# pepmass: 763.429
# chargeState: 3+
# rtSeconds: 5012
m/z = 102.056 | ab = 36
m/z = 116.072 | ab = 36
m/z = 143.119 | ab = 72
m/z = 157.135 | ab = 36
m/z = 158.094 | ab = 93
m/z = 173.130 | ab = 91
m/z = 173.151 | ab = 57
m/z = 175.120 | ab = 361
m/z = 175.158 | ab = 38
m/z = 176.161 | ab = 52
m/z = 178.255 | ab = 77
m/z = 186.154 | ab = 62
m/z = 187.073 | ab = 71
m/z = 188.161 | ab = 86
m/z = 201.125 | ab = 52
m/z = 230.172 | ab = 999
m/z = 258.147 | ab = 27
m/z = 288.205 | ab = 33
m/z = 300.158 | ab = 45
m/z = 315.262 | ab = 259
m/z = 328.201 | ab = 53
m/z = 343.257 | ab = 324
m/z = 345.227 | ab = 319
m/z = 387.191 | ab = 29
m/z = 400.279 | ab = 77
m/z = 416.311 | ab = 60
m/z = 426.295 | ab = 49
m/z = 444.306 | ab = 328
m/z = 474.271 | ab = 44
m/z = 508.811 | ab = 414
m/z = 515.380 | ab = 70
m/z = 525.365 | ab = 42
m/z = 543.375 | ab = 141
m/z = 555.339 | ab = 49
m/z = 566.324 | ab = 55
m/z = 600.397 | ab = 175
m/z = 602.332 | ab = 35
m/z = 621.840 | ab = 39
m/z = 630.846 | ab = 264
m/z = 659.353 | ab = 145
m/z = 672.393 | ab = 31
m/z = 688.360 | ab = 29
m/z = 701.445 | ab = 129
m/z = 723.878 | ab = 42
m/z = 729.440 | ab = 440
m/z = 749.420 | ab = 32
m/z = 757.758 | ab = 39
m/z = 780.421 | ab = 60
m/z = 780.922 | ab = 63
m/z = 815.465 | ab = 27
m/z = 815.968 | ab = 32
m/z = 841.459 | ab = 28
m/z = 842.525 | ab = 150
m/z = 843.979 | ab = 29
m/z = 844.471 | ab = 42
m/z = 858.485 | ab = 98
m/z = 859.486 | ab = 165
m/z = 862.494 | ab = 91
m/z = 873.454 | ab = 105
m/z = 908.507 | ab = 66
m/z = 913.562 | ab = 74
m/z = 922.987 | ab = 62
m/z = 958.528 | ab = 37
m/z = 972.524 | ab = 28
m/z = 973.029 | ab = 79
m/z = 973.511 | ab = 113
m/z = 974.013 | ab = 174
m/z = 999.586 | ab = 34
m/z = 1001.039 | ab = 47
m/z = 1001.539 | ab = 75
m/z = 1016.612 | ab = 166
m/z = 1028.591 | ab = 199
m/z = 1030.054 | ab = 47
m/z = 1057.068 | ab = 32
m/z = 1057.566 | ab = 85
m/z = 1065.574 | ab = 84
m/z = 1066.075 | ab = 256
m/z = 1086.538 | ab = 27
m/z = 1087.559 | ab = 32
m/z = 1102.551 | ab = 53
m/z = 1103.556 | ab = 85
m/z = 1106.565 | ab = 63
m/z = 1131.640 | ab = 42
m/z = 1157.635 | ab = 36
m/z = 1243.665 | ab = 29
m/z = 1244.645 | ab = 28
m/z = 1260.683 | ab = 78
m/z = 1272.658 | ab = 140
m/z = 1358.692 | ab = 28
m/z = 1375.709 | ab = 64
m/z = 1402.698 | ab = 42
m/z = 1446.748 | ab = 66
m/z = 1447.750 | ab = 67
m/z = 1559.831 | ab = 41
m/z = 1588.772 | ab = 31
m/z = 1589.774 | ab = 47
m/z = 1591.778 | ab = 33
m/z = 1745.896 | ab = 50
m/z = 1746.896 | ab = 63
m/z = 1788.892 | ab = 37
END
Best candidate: (tmt)-LTVGELADEDK(tmt)GQEGIR
Probability correct: 99%
Chemical formula: C92[13C]8H168N24[15N]2O34
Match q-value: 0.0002
Taxon: Desulfitobacterium hafniense
Stretches of unproven order: none
Identified fragments:
230.172 → whole tag
729.440 → b5
508.811 → y7++
175.120 → y1
444.306 → b2
343.257 → b1
345.227 → y3
630.846 → y9++
315.262 → a1
1028.591 → b8
600.397 → b4
974.013 → y16++ 13C
1016.612 → y7
842.525 → b6
659.353 → y6
543.375 → b3
1272.658 → b10
701.445 → a5
973.511 → y16++
873.454 → y14++
158.094 → y1-NH3
173.130 → int TV-CO
1260.683 → y9
1001.539 → b15++ 13C
913.562 → b7
187.073 → int GE
515.380 → a3
1447.750 → y11 13C
1446.748 → y11
1375.709 → y10
1746.896 → y14 13C
780.922 → y12++ 13C
922.987 → y15++
780.421 → y12++
416.311 → a2
566.324 → y8++
328.201 → y3-NH3
201.125 → int TV
1745.896 → y14
426.295 → b2-H2O
1001.039 → b15++
300.158 → int GEL
474.271 → y4
723.878 → y11++
1131.640 → y8
525.365 → b3-H2O
1559.831 → y12
621.840 → y9-H2O++
757.758 → prec-NH3+++
1157.635 → b9
102.056 → imm E
602.332 → y5
999.586 → y7-NH3
288.205 → y2
815.968 → b11++ 13C
672.393 → int K(tmt)GQE
1243.665 → y9-NH3
843.979 → b12++
387.191 → int TVGE
688.360 → y10++
972.524 → b14++
1358.692 → y10-NH3
815.465 → b11++
258.147 → int TVG

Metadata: Species sampled: Desulfitobacterium hafniense DCB-2. Conditions of this sample: strain: DCB-2; material: cells; extract: OFF-Gel peptide fraction; fraction: 01. Enzymatic digestion was performed using trypsin. Peptides were fragmented with HCD and the spectra were recorded on Orbitrap Fusion Lumos.